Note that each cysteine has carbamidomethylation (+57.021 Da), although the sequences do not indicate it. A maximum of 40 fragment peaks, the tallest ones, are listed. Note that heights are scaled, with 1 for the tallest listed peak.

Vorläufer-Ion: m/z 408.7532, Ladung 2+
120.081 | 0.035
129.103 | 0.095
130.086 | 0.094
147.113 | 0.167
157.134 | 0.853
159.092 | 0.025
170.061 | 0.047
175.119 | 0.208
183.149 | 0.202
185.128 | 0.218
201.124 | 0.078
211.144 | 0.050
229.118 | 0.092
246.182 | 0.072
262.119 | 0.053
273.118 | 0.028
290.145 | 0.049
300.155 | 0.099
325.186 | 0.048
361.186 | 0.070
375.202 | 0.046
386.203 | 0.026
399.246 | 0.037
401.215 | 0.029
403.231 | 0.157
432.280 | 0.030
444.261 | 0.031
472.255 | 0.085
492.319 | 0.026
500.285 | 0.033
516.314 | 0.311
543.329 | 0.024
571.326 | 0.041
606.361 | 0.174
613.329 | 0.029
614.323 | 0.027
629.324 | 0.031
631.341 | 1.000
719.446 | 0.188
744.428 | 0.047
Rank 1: PLNFVVK (high, 99%)
Modified residues: none; Molecular formula: C40H65N9O9; Theoretical neutral mass: 815.4905 Da; Error: +1.6 ppm; Intensity explained: 29%; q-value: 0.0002; Protein: UDP-glucuronosyltransferase 1A7 (Ugt1a7, Q6ZQM8); Location: 69-75; Organism: Mus musculus; Precursor neutral mass: 815.492 Da
Explained peaks: 120.08 = imm F | 129.10 = y1-H2O | 130.09 = y1-NH3 | 147.11 = y1 | 183.15 = a2 | 211.14 = b2 | 246.18 = y2 | 325.19 = b3 | 361.19 = int NFV | 375.20 = int LNF | 444.26 = a4 | 472.26 = b4 | 492.32 = y4 | 543.33 = a5 | 571.33 = b5 | 606.36 = y5 | 719.45 = y6

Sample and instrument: Sample species: Mus musculus. Experimental condition: material: primary myoblasts; genotype: floxed control (Tnf flox); time: 2 days differentiation; extract: cytoplasmic protein fraction. The sample was digested using trypsin. Data were collected with HCD fragmentation on Orbitrap Exploris 480.